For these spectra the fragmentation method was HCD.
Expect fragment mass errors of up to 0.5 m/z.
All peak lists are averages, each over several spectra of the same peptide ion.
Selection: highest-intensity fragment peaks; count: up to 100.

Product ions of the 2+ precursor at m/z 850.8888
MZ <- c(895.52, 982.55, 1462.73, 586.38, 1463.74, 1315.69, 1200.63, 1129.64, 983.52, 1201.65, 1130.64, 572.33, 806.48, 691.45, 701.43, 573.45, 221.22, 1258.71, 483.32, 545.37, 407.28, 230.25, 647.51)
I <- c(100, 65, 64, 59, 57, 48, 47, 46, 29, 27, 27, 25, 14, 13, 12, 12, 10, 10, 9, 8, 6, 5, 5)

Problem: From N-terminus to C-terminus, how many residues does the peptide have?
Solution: It has 14 residues.

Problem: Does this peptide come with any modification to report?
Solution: The answer is no.

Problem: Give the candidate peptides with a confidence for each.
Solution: THFDAFSPPDFYTR, probability 0.99

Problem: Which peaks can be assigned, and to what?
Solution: 221.22 = b2-H2O, 483.32 = b4-H2O, 572.33 = b5, 573.45 = b5 isotope, 586.38 = y4, 691.45 = a6, 701.43 = y5 or b6-H2O, 806.48 = b7, 895.52 = y7, 982.55 = y8, 983.52 = y8 isotope, 1129.64 = y9, 1130.64 = y9 isotope, 1200.63 = y10, 1201.65 = y10 isotope, 1315.69 = y11, 1462.73 = y12, 1463.74 = y12 isotope